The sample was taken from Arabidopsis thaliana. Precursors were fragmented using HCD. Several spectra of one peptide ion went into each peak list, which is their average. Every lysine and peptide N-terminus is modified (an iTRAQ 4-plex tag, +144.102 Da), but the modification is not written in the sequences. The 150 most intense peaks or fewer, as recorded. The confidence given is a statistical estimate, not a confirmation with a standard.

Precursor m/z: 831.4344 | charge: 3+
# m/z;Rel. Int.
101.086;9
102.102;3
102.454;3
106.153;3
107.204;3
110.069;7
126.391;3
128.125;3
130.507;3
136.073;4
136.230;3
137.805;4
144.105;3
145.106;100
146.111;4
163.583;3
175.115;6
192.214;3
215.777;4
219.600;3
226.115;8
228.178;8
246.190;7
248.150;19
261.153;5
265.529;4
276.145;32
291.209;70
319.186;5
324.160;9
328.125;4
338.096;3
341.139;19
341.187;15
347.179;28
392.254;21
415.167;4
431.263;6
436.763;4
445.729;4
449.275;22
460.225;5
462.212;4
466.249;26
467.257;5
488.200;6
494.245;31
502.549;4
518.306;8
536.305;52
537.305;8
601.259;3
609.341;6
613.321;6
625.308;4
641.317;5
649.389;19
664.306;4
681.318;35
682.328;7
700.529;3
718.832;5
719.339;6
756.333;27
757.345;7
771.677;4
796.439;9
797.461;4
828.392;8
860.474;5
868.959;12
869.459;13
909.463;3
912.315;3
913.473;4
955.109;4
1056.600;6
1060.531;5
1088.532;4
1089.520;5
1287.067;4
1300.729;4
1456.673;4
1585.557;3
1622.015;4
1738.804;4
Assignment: MAFFDPSRPQDFLFISGTK (prob. 0.99)
Modifications: only the fixed ones
Bonds covered: 11 of 18
Source protein: ATP sulfurylase 1, chloroplastic (APS1, Q9LIK9)
Organism: Arabidopsis thaliana
Order not shown by the fragments: P6-D11, F12-F14
Fragment ions:
* 291.209 = y1
* 392.254 = y2
* 449.275 = y3
* 536.305 = y4
* 649.389 = y5
* 1056.600 = y8
* 868.959 = y14^2+
* 276.145 = b1
* 347.179 = b2
* 494.245 = b3
* 641.317 = b4
* 756.333 = b5
* 718.832 = b11^2+
* 431.263 = y3-H2O
* 248.150 = a1
* 319.186 = a2
* 466.249 = a3
* 613.321 = a4
* 226.115 = int(PQ)
* 261.153 = int(FL)
* 341.139 = int(PQD)
* 341.187 = int(PSR)
* 488.200 = int(PQDF)
* 681.318 = int(PSRPQD)
* 145.106 = intact tag
* 146.111 = intact tag isotope
* 467.257 = a3 isotope
* 537.305 = y4 isotope
* 682.328 = int(PSRPQD) isotope
* 719.339 = b11^2+ isotope
* 757.345 = b5 isotope
* 869.459 = y14^2+ isotope